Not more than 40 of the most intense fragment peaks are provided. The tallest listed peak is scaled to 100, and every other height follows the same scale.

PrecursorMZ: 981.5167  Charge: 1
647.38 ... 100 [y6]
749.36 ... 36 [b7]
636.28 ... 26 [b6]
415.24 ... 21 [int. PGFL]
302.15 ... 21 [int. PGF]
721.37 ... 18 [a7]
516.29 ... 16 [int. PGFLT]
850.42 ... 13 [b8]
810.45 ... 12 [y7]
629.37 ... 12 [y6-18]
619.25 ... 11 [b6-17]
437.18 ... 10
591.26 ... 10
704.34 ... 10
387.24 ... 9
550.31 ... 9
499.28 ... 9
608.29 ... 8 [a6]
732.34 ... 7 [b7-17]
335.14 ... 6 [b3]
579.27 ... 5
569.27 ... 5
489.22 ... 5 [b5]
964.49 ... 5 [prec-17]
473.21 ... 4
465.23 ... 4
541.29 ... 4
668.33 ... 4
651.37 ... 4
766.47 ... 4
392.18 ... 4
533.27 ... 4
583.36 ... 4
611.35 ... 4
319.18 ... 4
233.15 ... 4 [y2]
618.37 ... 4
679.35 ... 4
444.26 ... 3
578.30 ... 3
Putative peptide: GNYPGFLTI (secure, 99%)
Modified residues: none; Calculated monoisotopic mass: 980.4967 Da; Precursor mass error: +12.9 ppm; Protein: THO complex subunit 2 (THOC2, Q8NI27); Protein's organism: Homo sapiens; Order not fixed by the main ion series: G1-N2, P4-G5

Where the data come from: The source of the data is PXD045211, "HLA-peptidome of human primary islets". The sample derives from Homo sapiens. Recorded for this sample: material: pancreatic islets; clinical group: non-diabetic donor; treatment: none (untreated); extract: HLA class I-bound peptides (W6/32 immunoprecipitation). Measurement was carried out with no protease digestion. Instrument for these spectra: timsTOF SCP.